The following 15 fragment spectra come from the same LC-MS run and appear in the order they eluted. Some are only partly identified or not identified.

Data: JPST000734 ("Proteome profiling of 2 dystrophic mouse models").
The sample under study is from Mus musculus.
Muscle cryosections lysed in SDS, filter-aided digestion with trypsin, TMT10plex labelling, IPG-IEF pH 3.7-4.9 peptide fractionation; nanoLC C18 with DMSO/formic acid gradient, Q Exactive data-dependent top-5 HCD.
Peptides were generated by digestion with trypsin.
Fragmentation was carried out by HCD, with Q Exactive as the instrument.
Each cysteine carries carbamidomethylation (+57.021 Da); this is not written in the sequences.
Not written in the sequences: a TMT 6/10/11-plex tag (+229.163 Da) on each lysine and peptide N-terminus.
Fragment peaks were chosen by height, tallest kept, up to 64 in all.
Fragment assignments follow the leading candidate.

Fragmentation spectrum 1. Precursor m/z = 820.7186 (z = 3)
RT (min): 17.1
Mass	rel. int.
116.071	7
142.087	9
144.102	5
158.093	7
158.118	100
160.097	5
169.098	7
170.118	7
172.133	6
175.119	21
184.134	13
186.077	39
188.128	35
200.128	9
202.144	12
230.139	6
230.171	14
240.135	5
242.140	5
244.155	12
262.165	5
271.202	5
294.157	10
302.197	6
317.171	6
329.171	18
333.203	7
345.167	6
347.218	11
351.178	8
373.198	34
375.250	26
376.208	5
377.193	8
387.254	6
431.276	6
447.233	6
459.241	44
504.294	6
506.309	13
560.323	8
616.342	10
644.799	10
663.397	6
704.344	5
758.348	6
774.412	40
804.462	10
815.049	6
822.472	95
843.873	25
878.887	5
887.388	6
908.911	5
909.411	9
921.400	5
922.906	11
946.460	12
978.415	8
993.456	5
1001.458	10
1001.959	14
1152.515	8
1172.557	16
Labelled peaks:
158.093	y1-NH3
175.119	y1
230.171	whole tag
240.135	APA internal
459.241	b3
616.342	y6
644.799	b12++
704.344	b6
774.412	y8
815.049	p-NH3+++
843.873	b16++
887.388	b17++
921.400	b8
922.906	b18++
946.460	y10
978.415	b9
1001.458	y21++
1001.959	y21++ iso1
1172.557	y12
Top candidate: GGDTGSGCGPGRPEGDSAPAATTR
Posterior probability: 90%

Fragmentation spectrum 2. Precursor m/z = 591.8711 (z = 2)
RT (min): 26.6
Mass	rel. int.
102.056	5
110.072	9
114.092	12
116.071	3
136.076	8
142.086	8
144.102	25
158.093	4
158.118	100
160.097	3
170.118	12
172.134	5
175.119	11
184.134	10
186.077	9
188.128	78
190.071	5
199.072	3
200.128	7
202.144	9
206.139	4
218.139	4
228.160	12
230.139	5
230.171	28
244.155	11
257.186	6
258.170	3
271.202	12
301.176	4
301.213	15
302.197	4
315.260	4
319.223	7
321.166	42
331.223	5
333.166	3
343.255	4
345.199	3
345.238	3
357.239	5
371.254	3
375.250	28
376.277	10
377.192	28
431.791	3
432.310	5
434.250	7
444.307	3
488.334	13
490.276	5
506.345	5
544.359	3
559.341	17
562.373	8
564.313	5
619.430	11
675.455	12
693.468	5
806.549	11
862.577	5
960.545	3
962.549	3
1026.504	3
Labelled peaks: no ion series assigned
Top candidate: not identified

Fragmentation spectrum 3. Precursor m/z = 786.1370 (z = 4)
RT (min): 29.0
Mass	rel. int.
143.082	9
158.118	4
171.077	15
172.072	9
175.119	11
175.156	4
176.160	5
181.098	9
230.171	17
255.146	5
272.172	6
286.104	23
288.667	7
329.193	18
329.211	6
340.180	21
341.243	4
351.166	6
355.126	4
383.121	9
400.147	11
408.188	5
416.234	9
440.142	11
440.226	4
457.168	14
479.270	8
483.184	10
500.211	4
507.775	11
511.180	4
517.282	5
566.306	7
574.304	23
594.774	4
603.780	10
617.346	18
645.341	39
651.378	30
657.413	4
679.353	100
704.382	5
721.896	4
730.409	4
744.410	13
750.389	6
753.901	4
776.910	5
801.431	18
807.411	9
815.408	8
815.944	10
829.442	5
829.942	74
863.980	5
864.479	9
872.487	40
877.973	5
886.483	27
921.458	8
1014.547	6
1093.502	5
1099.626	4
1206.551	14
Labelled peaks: no ion series assigned
Top candidate: unidentified

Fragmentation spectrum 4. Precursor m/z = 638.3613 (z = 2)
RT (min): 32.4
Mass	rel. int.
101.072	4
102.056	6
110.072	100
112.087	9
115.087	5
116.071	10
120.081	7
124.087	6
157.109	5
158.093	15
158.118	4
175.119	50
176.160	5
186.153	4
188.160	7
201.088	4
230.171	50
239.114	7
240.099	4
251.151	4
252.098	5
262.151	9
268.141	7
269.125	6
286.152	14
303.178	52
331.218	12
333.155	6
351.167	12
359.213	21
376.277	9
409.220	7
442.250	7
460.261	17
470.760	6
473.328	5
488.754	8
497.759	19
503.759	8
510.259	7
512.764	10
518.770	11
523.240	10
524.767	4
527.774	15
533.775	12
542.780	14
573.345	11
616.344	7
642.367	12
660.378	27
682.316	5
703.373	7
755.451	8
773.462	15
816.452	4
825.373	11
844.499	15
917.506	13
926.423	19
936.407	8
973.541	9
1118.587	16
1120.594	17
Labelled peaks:
101.072	immonium Q
102.056	immonium E
112.087	immonium R-NH3
157.109	y1-H2O
158.093	y1-NH3
175.119	y1
230.171	whole tag
286.152	y2-NH3
303.178	y2
331.218	a1
359.213	b1
442.250	b2-H2O
460.261	b2
573.345	b3
616.344	y5
642.367	b4-H2O
660.378	b4
703.373	y6
755.451	b5-H2O
773.462	b5
816.452	y7
844.499	b6
917.506	y8
973.541	b7
Top candidate: ETISLAEQR
Posterior probability: 99%

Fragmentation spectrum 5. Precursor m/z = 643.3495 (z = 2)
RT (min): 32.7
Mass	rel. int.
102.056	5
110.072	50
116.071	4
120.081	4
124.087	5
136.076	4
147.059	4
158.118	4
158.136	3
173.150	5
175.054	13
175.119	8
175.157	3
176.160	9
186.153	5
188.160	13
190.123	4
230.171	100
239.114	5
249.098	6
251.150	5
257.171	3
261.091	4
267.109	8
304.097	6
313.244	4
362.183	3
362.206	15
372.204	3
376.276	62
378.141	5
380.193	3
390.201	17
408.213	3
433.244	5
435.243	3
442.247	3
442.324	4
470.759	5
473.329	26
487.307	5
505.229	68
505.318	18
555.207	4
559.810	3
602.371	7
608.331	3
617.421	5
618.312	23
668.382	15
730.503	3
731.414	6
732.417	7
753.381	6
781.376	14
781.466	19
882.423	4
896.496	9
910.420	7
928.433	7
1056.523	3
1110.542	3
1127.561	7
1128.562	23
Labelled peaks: no ion series assigned
Top candidate: no peptide assigned

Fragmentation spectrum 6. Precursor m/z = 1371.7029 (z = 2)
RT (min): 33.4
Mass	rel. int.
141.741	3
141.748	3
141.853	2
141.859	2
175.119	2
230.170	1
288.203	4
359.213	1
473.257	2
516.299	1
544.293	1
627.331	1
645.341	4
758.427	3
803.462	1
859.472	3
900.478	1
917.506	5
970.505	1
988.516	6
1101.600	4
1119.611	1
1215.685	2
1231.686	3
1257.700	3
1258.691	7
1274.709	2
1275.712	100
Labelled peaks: no ion series assigned
Top candidate: unknown

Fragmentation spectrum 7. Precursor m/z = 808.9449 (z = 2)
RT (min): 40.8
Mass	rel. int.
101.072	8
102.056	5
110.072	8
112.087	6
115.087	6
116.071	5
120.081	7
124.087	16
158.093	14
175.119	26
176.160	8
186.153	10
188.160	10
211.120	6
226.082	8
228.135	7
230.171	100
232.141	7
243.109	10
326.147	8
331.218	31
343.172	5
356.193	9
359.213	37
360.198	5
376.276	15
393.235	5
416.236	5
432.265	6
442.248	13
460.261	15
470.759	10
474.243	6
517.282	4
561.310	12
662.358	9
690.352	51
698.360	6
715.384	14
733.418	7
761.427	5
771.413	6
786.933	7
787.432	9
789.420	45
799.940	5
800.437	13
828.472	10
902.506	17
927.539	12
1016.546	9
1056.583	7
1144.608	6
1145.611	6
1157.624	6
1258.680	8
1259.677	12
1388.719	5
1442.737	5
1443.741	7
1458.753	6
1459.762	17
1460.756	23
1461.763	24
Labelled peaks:
101.072	immonium Q
102.056	immonium E
112.087	immonium R-NH3
158.093	y1-NH3
175.119	y1
228.135	IN internal
230.171	whole tag
232.141	y2
243.109	NQ internal
331.218	a1
343.172	y3-NH3
356.193	INQ internal
359.213	b1
360.198	y3
432.265	a2
442.248	b2-H2O
460.261	b2
561.310	b3
662.358	a4
690.352	b4
698.360	y6-NH3
715.384	y6
761.427	a5
771.413	b5-H2O
789.420	b5
799.940	p-H2O++
800.437	p-NH3++
828.472	y7
902.506	b6
927.539	y8
1016.546	b7
1056.583	y9
1144.608	b8
1145.611	b8 iso1
1157.624	y10
1258.680	y11
1259.677	y11 iso1
Top candidate: ETTEVINQLQGR
Posterior probability: 99%

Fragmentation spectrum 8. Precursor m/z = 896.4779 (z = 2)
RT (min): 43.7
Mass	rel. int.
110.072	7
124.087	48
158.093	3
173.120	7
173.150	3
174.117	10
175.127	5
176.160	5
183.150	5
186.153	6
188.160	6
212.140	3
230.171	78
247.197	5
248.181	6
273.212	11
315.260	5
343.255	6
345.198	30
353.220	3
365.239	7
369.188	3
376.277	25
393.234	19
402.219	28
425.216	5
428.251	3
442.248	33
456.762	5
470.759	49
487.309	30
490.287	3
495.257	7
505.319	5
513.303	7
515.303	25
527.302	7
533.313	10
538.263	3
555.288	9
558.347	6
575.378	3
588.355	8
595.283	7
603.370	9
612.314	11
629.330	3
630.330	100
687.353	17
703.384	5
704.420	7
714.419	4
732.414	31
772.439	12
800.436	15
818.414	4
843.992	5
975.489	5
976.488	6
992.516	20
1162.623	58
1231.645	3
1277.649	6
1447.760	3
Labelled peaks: no ion series assigned
Top candidate: no peptide assigned

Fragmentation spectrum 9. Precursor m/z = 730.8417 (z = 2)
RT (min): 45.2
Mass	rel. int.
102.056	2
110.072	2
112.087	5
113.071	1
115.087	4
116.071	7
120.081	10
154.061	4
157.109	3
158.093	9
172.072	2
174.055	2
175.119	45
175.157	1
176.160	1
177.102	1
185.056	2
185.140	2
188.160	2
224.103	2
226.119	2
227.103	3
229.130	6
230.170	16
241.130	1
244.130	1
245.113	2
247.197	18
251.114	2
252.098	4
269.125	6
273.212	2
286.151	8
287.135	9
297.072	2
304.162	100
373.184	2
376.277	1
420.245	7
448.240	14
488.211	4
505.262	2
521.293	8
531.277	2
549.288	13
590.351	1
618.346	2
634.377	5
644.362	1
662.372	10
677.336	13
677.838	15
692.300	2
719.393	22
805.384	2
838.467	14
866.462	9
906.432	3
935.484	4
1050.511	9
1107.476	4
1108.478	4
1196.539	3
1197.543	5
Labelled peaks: no ion series assigned
Top candidate: no peptide assigned

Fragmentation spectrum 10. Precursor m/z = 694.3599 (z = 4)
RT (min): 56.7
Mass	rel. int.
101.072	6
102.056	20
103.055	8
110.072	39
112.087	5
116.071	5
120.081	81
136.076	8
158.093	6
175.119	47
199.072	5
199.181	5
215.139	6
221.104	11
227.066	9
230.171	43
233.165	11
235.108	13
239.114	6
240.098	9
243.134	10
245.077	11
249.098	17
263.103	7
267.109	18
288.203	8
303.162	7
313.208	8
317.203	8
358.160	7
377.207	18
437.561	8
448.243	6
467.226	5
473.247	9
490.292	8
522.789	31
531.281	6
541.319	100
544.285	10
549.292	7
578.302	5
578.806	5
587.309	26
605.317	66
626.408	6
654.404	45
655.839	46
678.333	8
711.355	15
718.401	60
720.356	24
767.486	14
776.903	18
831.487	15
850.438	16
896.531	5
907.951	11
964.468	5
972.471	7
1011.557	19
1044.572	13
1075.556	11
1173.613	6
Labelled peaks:
102.056	immonium E
110.072	immonium H
112.087	immonium R-NH3
120.081	immonium F
136.076	immonium Y
158.093	y1-NH3
175.119	y1
215.139	LE-CO internal
227.066	ED-H2O internal
230.171	whole tag
235.108	DF-CO internal
239.114	EH-CO internal
243.134	LE internal
245.077	ED internal
249.098	EH-H2O internal
263.103	DF internal
267.109	EH internal
358.160	LED internal
377.207	b1
437.561	y8+++
467.226	y3
490.292	b2
522.789	y6++
541.319	b3-CH4SO
578.302	y7-H2O++
578.806	y7-H2O++ iso1
587.309	y7++
605.317	b3
654.404	b4-CH4SO
655.839	y8++
711.355	y9-H2O++
718.401	b4
720.356	y9++
767.486	b5-CH4SO
776.903	y10++
831.487	b5
850.438	y11++
896.531	b6-CH4SO
907.951	y12++
972.471	y13++
1011.557	b7-CH4SO
1044.572	y6
1075.556	b7
1173.613	y7
Top candidate: M[+15.9949]LDLLEDFLEHEGYKYER
Posterior probability: 99%

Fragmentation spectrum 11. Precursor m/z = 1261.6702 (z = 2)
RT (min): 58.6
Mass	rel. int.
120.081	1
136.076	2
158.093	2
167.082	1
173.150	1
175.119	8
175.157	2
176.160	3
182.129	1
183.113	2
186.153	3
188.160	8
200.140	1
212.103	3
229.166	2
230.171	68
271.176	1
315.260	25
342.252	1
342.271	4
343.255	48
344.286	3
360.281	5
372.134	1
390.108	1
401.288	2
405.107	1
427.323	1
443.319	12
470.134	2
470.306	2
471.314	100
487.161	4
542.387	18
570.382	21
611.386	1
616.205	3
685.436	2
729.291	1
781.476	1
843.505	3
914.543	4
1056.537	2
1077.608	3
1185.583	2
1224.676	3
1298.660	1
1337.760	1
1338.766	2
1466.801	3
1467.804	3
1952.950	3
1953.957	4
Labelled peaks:
120.081	immonium F
136.076	immonium Y
158.093	y1-NH3
175.119	y1
212.103	PN internal
230.171	whole tag
271.176	y2-NH3
315.260	a1
343.255	b1
372.134	PNC internal
390.108	NCD internal
401.288	y3
405.107	CDE internal
443.319	a2
471.314	b2
487.161	PNCD internal
542.387	a3
570.382	b3
611.386	y5-NH3
616.205	PNCDE internal
685.436	y6
729.291	PNCDEI internal
781.476	b5
843.505	y8
914.543	y9
1056.537	b7
1077.608	y10
1185.583	b8
1224.676	y11
1298.660	b9
1337.760	y12
1338.766	y12 iso1
1466.801	y13
1467.804	y13 iso1
1952.950	y17
1953.957	y17 iso1
Top candidate: IQVPNCDEIFYAGTGNLLLR
Posterior probability: 99%

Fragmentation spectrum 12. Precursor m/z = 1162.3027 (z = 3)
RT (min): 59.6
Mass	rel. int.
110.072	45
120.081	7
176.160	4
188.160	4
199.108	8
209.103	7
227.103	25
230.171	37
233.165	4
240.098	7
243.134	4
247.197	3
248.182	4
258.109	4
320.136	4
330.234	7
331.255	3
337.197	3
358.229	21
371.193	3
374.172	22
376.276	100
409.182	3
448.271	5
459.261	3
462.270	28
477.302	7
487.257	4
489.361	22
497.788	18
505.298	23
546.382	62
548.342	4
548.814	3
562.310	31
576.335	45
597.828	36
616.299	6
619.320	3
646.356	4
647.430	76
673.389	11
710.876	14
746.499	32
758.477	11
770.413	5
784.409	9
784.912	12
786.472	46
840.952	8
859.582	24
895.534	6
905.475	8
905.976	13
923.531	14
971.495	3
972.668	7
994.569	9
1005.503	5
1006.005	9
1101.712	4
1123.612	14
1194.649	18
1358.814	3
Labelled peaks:
110.072	immonium H
120.081	immonium F
199.108	PE-CO internal
209.103	HA internal
227.103	PE internal
230.171	whole tag
240.098	EQ-H2O internal
243.134	IE internal
258.109	EQ internal
330.234	a1
358.229	b1
371.193	QEI internal
374.172	PEF internal
376.276	y1
409.182	HAEA internal
462.270	b6++
477.302	a2
487.257	PEFI internal
489.361	y2
497.788	b7++
505.298	b2
546.382	y3
548.342	a3
562.310	b8++
576.335	b3
597.828	b9++
616.299	PEFIE internal
619.320	PIHAEA internal
646.356	b10++
647.430	y4
673.389	b4
710.876	b11++
746.499	y5
758.477	a5
784.409	b12++
784.912	b12++ iso1
786.472	b5
840.952	b13++
859.582	y6
895.534	a6
905.475	b14++
905.976	b14++ iso1
923.531	b6
972.668	y7
994.569	b7
1005.503	b16-H2O++
1006.005	b16-NH3++
1101.712	y8
1123.612	b8
1194.649	b9
1358.814	y10
Top candidate: QFAPIHAEAPEFIEMSVEQEILVTGIK
Posterior probability: 99%

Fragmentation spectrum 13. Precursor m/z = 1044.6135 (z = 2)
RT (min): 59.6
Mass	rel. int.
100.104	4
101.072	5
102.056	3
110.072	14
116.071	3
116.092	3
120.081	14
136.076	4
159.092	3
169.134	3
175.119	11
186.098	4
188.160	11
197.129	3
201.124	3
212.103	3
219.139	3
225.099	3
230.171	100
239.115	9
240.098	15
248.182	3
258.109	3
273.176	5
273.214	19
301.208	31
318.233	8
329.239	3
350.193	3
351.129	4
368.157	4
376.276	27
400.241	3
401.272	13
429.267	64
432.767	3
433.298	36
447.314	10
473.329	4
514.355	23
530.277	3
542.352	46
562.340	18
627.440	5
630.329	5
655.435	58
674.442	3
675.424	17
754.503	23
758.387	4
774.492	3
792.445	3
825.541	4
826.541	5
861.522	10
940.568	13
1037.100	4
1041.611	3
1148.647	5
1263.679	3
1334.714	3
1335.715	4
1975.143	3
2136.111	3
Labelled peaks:
101.072	immonium Q
102.056	immonium E
159.092	immonium W
230.171	whole tag
273.214	a1
301.208	b1
376.276	y1
401.272	a2
429.267	b2
433.298	y2
514.355	a3
542.352	b3
562.340	y3
627.440	a4
655.435	b4
675.424	y4
754.503	b5
774.492	y5
825.541	b6
861.522	y6
940.568	b7
1041.611	b8
1148.647	y8
1263.679	y9
1334.714	y10
1335.715	y10 iso1
Top candidate: AQILVADTWSVLEGK
Posterior probability: 99%

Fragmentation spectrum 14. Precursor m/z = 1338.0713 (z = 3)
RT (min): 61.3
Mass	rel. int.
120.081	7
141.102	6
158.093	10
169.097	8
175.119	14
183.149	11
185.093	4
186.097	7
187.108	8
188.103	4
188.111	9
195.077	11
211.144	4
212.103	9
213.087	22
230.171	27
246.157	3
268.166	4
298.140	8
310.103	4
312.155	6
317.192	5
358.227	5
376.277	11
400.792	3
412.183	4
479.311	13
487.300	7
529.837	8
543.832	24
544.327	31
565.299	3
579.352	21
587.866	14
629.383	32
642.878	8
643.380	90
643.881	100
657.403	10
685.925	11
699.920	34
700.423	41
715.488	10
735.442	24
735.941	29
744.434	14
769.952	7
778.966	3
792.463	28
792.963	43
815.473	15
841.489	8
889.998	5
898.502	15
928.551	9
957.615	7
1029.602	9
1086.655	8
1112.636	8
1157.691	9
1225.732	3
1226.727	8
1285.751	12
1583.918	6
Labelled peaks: no ion series assigned
Top candidate: no confident match

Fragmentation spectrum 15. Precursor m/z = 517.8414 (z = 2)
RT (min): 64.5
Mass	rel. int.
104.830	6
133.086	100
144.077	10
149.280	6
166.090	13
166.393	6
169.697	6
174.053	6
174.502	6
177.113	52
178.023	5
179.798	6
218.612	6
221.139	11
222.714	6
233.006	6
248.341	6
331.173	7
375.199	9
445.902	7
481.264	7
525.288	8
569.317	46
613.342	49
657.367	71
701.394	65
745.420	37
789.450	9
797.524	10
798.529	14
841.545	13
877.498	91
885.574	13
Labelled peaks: no ion series assigned
Top candidate: unassigned